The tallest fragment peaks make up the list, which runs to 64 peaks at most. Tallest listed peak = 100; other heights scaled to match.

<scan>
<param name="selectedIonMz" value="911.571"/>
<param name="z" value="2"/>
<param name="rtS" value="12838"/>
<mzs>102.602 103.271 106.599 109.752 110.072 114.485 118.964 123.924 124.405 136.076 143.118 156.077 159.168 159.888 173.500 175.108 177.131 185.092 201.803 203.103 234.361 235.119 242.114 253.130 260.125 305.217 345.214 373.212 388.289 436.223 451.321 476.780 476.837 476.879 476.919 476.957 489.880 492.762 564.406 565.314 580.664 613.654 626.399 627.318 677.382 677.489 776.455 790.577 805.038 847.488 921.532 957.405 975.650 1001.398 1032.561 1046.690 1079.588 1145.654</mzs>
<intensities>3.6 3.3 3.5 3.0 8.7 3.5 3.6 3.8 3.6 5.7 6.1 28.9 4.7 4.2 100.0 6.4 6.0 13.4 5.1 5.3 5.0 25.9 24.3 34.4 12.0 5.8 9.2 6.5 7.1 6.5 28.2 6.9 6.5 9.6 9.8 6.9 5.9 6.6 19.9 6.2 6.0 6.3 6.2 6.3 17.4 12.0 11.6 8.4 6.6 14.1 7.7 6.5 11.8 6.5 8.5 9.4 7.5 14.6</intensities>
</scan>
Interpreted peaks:
ion	m/z
y1	451.321
y2	564.406
y3	677.489
y4	790.577
y6	975.650
y7	1046.690
b4	677.382
b5	776.455
b6	847.488
b8	1032.561
b9	1145.654
tag ion	305.217
Leading candidate: (tmtpro)-TAAEVAGQLIIK(tmtpro), confident, 99%
PTMs: a TMTpro tag on the N-terminus and a TMTpro tag on K12 | Elemental formula: C70[13C]14H146N16[15N]4O23 | Theoretical neutral mass: 1821.1221 Da | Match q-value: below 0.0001 | Taxon: Mus musculus

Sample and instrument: The analysed material came from Mus musculus. The proteins were cleaved with trypsin. Recorded with HCD fragmentation (instrument: Orbitrap Fusion).